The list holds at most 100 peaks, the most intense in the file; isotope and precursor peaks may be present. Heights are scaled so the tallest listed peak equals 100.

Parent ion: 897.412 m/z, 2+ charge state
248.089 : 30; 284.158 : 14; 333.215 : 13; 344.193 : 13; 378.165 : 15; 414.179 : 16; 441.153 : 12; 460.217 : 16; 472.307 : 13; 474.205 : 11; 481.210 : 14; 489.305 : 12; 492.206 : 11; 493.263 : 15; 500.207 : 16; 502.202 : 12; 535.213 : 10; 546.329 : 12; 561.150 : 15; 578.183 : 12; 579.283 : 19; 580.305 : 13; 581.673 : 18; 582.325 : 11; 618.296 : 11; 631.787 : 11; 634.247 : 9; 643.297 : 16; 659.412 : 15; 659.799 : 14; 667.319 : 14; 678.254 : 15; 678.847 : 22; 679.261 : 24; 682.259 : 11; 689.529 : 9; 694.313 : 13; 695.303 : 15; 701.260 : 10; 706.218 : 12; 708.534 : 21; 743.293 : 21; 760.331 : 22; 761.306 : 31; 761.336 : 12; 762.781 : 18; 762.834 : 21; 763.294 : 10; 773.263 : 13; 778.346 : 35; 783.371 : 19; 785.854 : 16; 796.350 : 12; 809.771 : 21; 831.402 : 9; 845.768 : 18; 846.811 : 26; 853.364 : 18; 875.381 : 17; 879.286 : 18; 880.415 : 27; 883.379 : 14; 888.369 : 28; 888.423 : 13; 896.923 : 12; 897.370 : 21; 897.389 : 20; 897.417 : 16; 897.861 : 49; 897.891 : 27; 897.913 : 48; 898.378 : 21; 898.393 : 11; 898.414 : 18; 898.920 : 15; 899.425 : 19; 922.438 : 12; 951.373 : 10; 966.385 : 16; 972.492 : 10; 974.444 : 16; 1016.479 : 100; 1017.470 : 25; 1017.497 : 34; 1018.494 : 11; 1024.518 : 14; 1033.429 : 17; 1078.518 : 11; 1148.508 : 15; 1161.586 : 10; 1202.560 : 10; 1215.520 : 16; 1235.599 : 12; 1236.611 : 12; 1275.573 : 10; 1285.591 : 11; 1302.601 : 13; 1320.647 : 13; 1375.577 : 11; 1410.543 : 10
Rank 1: TEFNTGQPPQDSPYGR - 0.75
Observed mass: 1792.809 Da
Ions assigned: 579.283: y5, 694.313: y6 +D, 460.217: y8^2+ +PQ, 1016.479: y9 +P, 1302.601: y12 +TGQ, 378.165: b3 +TEF, 492.206: b4 +N, 778.346: b7 +TGQ, 875.381: b8 +P, 1215.520: b11 +PQD, 1285.591: y12-NH3, 643.297: y12-NH3^2+, 474.205: b4-H2O, 760.331: b7-H2O, 761.306: b7-NH3, 761.336: b7-H2O iso1

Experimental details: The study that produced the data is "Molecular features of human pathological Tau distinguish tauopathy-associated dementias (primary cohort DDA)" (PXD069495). This sample is of Homo sapiens origin. The sample: material: cerebral cortex; clinical group: chronic traumatic encephalopathy; extract: sarkosyl-insoluble fraction. The proteins underwent trypsin digestion. Measurements were performed with timsTOF Pro as the instrument.